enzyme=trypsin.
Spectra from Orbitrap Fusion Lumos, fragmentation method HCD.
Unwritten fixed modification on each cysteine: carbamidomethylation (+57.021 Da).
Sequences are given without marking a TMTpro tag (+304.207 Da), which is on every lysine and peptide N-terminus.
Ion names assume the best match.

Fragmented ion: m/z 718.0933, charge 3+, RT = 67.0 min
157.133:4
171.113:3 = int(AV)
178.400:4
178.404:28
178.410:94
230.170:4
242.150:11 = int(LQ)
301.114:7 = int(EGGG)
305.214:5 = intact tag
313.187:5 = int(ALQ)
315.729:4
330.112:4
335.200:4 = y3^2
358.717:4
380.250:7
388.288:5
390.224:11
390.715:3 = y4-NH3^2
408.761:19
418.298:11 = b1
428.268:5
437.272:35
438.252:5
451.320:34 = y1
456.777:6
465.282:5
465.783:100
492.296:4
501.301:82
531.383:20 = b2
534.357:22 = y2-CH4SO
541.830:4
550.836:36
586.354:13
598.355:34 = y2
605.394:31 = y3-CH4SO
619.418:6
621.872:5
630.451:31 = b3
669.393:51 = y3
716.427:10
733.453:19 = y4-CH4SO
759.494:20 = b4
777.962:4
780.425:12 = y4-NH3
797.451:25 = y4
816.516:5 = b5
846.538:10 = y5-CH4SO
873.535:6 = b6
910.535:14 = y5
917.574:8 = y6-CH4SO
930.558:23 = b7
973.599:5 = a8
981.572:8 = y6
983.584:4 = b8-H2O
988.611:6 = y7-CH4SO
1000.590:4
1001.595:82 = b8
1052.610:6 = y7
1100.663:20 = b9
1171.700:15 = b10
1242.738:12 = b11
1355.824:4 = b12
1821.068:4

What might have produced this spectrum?
IIVEGGGAVAALQAM(+15.99)K
How sure: very strong, 99%

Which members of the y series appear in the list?
y1, y2, y3, y4, y5, y6 and y7.

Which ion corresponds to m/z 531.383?
It is b2 at m/z 531.383: the first 2 residues (II), charge 1+.

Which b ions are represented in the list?
b1, b2, b3, b4, b5, b6, b7, b8, b9, b10, b11 and b12.